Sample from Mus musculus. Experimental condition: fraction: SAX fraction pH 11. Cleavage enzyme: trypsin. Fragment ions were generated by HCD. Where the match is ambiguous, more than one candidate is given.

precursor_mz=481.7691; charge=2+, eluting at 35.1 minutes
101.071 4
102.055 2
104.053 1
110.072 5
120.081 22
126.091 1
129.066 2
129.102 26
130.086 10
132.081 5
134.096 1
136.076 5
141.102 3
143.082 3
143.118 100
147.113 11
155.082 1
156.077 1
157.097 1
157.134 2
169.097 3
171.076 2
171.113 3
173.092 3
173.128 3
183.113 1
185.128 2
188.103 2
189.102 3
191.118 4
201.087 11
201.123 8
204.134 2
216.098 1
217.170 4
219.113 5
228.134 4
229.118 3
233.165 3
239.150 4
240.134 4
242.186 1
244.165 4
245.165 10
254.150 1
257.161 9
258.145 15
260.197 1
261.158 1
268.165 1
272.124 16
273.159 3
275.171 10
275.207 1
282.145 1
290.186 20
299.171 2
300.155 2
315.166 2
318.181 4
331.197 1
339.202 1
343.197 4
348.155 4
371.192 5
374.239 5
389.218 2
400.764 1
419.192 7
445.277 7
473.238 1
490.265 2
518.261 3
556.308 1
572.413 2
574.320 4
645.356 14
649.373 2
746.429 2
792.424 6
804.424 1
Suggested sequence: (+57.02)-LFAEAVQK (prob. 90%)
Formula: C44H71N11O13 | Intensity explained: 75% | Bond coverage: 7 of 7 | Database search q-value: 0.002 | From protein: Carbamoyl-phosphate synthase [ammonia], mitochondrial (Cps1, Q8C196) | Taxon: Mus musculus | Residues whose order the peaks leave open: none
Assigned peaks: 147.11 -> y1, 275.17 -> y2, 374.24 -> y3, 445.28 -> y4, 574.32 -> y5, 645.36 -> y6, 792.42 -> y7, 171.11 -> b1, 318.18 -> b2, 389.22 -> b3, 518.26 -> b4, 129.10 -> y1-H2O, 130.09 -> y1-NH3, 257.16 -> y2-H2O, 258.15 -> y2-NH3, 556.31 -> y5-H2O, 143.12 -> a1, 290.19 -> a2, 490.27 -> a4, 173.09 -> AE-CO internal, 191.12 -> FA-CO internal, 201.09 -> AE internal, 219.11 -> FA internal, 228.13 -> VQ internal, 272.12 -> AEA internal, 282.15 -> EAV-H2O internal, 299.17 -> AVQ internal, 300.16 -> EAV internal, 348.16 -> FAE internal, 371.19 -> AEAV internal, 419.19 -> FAEA internal, 101.07 -> imm Q, 102.06 -> imm E, 120.08 -> imm F